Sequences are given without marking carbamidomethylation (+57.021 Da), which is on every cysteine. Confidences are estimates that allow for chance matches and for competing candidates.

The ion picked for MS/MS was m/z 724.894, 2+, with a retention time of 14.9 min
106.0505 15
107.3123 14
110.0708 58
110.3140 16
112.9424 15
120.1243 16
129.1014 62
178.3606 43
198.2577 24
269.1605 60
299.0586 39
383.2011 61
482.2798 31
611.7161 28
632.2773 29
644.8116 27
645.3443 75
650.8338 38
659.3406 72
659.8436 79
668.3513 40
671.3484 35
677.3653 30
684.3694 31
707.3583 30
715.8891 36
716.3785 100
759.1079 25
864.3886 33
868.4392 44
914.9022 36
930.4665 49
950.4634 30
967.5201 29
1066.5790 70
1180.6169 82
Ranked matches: {"RAKYPHDVVNHL": "99%"}
Elemental formula: C65H101N21O17
Calculated mass: 1447.7684 Da
Cleavages seen: 6 of 11
Protein: Sperm acrosome-associated protein 9 (SPACA9, Q96E40)
Protein positions: 114-125
Organism: Homo sapiens
Neutral mass: 1447.773 Da
Residues the ladder does not order: R1-Y4, P5-D7
Ion assignments: {"716.3785": "precursor-NH3²⁺", "1180.6169": "b10", "659.8436": "b11²⁺ isotope", "659.3406": "b11²⁺", "1066.5790": "b9", "383.2011": "y3", "269.1605": "y2", "110.0708": "imm. H", "930.4665": "y8", "868.4392": "b7", "650.8338": "b11-NH3²⁺", "715.8891": "precursor-H2O²⁺", "482.2798": "y4", "967.5201": "b8"}

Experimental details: The sample material stems from Homo sapiens. The study assesses protamine isoforms and post-translational modifications in human sperm to find how they differ in infertile men with reduced sperm motility or low sperm count. Sperm from fertile normozoospermic men, infertile asthenozoospermic men and infertile oligoasthenoteratozoospermic men were analysed by top-down and bottom-up LC-MS. These bottom-up runs digest gel-isolated protamine bands with trypsin, chymotrypsin or elastase. Recorded for this sample: material: sperm; extract: acid-extracted protamines, gel bands of protamine 1 and 2. Proteins were cut into peptides with chymotrypsin. The instrument used was Orbitrap Fusion Lumos.